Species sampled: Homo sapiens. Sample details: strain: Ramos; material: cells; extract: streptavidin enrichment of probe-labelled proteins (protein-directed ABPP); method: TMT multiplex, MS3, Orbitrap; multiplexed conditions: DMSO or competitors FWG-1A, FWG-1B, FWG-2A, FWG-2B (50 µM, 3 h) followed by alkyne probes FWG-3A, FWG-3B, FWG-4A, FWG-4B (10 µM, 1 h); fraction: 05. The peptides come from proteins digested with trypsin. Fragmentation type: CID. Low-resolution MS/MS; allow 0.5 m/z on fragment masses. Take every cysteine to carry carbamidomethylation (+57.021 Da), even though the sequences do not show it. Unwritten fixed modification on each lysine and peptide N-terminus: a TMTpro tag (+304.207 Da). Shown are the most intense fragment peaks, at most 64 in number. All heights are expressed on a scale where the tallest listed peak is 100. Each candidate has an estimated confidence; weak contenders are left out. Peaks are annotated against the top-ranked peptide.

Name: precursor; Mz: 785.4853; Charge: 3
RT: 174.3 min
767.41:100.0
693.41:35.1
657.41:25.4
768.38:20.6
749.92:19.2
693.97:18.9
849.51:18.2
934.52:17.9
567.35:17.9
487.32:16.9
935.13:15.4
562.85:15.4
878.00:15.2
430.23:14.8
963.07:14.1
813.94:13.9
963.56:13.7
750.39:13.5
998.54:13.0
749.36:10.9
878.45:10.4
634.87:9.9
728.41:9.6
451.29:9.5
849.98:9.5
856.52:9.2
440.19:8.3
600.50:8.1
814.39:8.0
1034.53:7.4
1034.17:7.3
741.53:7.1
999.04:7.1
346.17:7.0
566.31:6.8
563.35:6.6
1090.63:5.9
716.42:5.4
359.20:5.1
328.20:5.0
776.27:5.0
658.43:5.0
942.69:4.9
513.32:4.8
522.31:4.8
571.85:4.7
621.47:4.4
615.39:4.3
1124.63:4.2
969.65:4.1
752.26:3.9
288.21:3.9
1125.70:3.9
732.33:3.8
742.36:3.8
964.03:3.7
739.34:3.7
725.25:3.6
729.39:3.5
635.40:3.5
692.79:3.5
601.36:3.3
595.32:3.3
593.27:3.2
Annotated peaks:
288.21  y2
359.20  y3
430.23  y4
487.32  y5
600.50  y6
657.41  y7
728.41  y8
856.52  y10
969.65  y11
563.35  y13^2
716.42  b4
942.69  b6
693.41  b11^2
749.92  b12^2
813.94  b14^2
849.51  b15^2
878.00  b16^2
934.52  b17^2
963.07  b18^2
998.54  b19^2
1034.17  b20^2
1090.63  b21^2
767.41  y9-H2O
1124.63  b8-H2O
601.36  y6 iso1
658.43  y7 iso1
729.39  y8 iso1
768.38  y9-H2O iso1
Suggested sequence: QALVLLTVSGVLAGAGLGAALR (very strong)
Modified residues: only the fixed ones; Formula: C100[13C]7H189N27[15N]2O29; Mass error: -1.7 ppm; From protein: Neutral amino acid transporter A (SLC1A4, P43007); Measured neutral mass: 2353.434 Da; Order not shown by the fragments: Q1-V4, T7-S9, G10-V11, A13-G14